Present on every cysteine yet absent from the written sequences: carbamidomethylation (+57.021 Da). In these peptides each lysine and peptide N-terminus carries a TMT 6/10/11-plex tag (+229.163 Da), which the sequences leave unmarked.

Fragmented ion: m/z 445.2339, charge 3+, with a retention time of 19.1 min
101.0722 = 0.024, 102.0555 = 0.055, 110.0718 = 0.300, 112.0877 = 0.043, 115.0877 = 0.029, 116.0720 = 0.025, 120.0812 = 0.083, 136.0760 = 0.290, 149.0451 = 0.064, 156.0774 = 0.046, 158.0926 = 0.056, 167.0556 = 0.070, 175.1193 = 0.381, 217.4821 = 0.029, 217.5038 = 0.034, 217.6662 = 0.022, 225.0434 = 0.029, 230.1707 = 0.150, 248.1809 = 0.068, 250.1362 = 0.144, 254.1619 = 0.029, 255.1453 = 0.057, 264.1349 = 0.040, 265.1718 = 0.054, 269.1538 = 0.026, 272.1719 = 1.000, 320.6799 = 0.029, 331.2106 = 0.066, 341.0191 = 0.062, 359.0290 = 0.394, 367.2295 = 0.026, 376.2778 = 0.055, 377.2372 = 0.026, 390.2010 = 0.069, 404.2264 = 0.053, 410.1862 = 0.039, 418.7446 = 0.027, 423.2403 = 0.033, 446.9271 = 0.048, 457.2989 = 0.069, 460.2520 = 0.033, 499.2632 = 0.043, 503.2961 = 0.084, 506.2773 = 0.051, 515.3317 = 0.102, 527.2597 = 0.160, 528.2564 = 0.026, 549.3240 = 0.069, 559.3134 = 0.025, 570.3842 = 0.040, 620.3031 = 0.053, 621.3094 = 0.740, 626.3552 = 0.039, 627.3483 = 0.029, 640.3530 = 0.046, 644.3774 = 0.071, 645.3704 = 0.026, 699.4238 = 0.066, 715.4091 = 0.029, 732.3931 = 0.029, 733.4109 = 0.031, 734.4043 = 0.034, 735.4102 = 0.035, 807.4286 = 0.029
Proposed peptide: CHYEALGVR
Assignment confidence: firm, 98%
Modified residues: only the fixed ones
Formula: C55[13C]4H93N16[15N]O16S
Calculated monoisotopic mass: 1332.6811 Da
Error: -1.0 ppm
Bond coverage: 6 of 8
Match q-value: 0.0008
Protein match: DnaJ heat shock protein family (Hsp40) member C21 (Dnajc21, A0A0G2QC19)
Fragment assignments: y1 175.1193, y3 331.2106, y5 515.3317, y6 644.3774, y7 807.4286, y7²⁺ 404.2264, b1 390.2010, b2 527.2597, b2²⁺ 264.1349, b4²⁺ 410.1862, y1-NH3 158.0926, y6-H2O 626.3552, y6-NH3 627.3483, a2 499.2632, imm(E) 102.0555, imm(H) 110.0718, imm(R-NH3) 112.0877, imm(Y) 136.0760, cleaved tag 230.1707

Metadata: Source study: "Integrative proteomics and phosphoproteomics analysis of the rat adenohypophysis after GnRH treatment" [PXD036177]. The sample material stems from Rattus norvegicus. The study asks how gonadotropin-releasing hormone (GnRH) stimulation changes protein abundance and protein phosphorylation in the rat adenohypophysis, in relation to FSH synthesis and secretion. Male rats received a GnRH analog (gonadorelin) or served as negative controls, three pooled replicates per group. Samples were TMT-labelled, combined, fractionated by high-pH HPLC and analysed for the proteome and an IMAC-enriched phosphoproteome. Sample conditions: material: adenohypophysis; multiplexed conditions: negative control and GnRH (gonadorelin) treated. Digestion enzyme: trypsin. Recorded with HCD fragmentation (instrument: Q Exactive HF).